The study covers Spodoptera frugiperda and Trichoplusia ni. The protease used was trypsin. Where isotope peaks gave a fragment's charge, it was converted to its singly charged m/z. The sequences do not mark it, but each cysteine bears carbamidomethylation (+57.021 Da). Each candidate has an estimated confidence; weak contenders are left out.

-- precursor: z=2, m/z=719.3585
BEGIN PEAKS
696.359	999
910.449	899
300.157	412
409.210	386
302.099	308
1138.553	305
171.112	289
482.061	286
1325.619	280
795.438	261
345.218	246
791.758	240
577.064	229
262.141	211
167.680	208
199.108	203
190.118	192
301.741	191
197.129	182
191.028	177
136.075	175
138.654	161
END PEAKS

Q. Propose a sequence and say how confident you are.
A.
1. LGEDLDVSSLFDK | 99%

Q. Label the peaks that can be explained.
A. 171.112 -> b2, 262.141 -> y2, 300.157 -> b3, 302.099 -> GED internal, 409.210 -> y3, 696.359 -> y6, 795.438 -> y7, 910.449 -> y8, 1138.553 -> y10